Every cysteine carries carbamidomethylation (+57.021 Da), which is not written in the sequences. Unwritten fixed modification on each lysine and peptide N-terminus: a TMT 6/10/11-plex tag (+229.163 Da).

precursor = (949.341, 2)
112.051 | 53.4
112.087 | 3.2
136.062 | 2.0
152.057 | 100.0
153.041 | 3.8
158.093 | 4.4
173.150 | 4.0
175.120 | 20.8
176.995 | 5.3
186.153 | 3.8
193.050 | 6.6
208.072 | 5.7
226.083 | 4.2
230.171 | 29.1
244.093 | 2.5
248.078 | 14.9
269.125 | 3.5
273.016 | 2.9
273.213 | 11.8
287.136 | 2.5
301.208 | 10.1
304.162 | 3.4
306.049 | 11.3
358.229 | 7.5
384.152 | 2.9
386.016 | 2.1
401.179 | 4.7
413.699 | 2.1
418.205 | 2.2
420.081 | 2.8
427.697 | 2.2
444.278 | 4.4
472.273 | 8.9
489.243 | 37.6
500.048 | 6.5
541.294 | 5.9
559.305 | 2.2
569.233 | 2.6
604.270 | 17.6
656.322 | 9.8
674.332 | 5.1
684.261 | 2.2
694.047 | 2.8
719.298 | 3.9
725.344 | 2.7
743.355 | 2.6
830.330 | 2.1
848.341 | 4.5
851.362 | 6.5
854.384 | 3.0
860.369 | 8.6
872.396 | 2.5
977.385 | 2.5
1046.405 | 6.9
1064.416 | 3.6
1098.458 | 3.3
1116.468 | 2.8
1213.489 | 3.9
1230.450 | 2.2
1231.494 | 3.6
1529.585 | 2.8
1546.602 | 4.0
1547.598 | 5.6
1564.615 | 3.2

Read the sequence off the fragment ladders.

A precursor at m/z 949.341 with charge 2+ means a neutral mass of 1896.667 Da.

y-ion series, C-terminus onward, starting at 19.018 (water plus a proton):
y1 175.120: +156.102 = R
y2 304.162: +129.042 = E
y3 418.205: +114.043 = N
y4 489.243: +71.038 = A
y5 604.270: +115.027 = D
y6 719.298: +115.028 = D
y7 848.341: +129.043 = E
y8 977.385: +129.044 = E
Whole peptide (MH+) minus the last y ion: 920.29 = a gap, left open

b ladder (N-terminus first), start = proton (1.007):
b1 301.208: +300.201 = A with the terminal +229.16
b2 358.229: +57.021 = G
b3 472.273: +114.044 = N

Across the two ladders, b 472.273 to the complement of y 977.385: 449.02 = a gap, left open

What the steps support is AGN{449.02}EEDDANER; they leave the rest open.

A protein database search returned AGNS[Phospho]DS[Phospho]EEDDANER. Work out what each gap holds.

S[Phospho]DS[Phospho] accounts for the 449.02 gap (calc. 449.024).
Total: 1896.661 Da calculated, 1896.667 Da from the precursor.

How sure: 0.99
Assignments:
112.087	imm. R-NH3
158.093	y1-NH3
175.120	y1
230.171	tag ion
273.213	a1
287.136	y2-NH3
301.208	b1
304.162	y2
358.229	b2
401.179	y3-NH3
418.205	y3
444.278	a3
472.273	b3
489.243	y4
541.294	b4-H3PO4
604.270	y5
656.322	b5-H3PO4
719.298	y6
830.330	y7-H2O
848.341	y7
977.385	y8
1046.405	y9-H3PO4